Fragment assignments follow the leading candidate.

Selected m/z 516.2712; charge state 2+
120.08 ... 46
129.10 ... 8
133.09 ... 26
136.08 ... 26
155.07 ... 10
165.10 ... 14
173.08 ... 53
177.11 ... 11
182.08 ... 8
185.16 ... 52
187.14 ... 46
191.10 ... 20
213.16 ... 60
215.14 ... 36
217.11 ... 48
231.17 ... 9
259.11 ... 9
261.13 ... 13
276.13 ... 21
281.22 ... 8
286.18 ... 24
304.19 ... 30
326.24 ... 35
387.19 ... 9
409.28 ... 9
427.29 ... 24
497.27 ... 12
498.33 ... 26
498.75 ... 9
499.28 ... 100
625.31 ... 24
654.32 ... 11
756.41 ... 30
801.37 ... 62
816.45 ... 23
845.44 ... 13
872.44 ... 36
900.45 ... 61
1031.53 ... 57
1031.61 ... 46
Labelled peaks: y2 at 231.17, y4 at 497.27, y6 at 756.41, b2 at 276.13, b6 at 801.37, b7 at 900.45, y2-H2O at 213.16, b2-NH3 at 259.11, b5-H2O at 654.32, a7 at 872.44, precursor at 1031.53, Imm-F at 120.08
Rank 1: FQMKHEVL
Probability: 99%
Next best: none found
Elemental formula: C47H74N12O12S
Monoisotopic mass: 1030.5270 Da
Error: +0.8 ppm
Source protein: cGMP-specific 3',5'-cyclic phosphodiesterase (PDE5A, O76074)
Protein positions: 588-595
Organism: Homo sapiens
Order not shown by the fragments: F1-Q2, M3-K4, H5-E6

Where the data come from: Sample organism: Homo sapiens. Experimental condition: material: primary tumor tissue (colon); clinical group: colorectal adenocarcinoma; extract: HLA class I peptides (W6/32 immunoprecipitation). No protease step here; the peptides were measured undigested. The mass spectrometer was Orbitrap Ascend.